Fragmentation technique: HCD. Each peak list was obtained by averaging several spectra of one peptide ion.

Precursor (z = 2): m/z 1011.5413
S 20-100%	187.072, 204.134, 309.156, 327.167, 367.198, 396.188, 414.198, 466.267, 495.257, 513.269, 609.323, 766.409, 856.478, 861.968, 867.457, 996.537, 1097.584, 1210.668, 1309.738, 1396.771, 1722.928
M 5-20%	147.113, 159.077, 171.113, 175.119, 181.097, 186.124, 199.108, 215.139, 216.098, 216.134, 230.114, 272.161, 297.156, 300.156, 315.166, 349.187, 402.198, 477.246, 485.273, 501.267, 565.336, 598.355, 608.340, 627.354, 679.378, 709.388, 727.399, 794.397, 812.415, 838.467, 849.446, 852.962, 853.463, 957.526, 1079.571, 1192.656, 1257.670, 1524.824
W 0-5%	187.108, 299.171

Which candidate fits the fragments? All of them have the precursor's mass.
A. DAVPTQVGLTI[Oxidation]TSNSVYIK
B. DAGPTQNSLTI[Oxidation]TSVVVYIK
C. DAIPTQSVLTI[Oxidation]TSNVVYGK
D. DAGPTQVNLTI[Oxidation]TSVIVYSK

C = DAIPTQSVLTI[Oxidation]TSNVVYGK.

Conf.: 99%
Interpreted peaks: 147.113 -> y1; 204.134 -> y2; 367.198 -> y3; 466.267 -> y4; 565.336 -> y5; 679.378 -> y6; 766.409 -> y7; 867.457 -> y8; 996.537 -> y9; 1097.584 -> y10; 1210.668 -> y11; 1309.738 -> y12; 1396.771 -> y13; 1524.824 -> y14; 1722.928 -> y16; 861.968 -> y16 2+; 187.072 -> b2; 300.156 -> b3; 812.415 -> b8; 186.124 -> y2-H2O; 187.108 -> y2-NH3; 349.187 -> y3-H2O; 849.446 -> y8-H2O; 1079.571 -> y10-H2O; 1192.656 -> y11-H2O; 852.962 -> y16-H2O 2+; 794.397 -> b8-H2O; 159.077 -> a2; 272.161 -> a3; 171.113 -> PT-CO internal; 181.097 -> PT-H2O internal; 199.108 -> PT internal; 215.139 -> LT internal; 216.098 -> QS internal; 230.114 -> TQ internal; 297.156 -> QSV-H2O internal; 309.156 -> PTQ-H2O internal; 315.166 -> QSV internal; 327.167 -> PTQ internal; 402.198 -> TSNV internal; 414.198 -> PTQS internal; 513.269 -> PTQSV internal; 853.463 -> y16-H2O 2+ M+1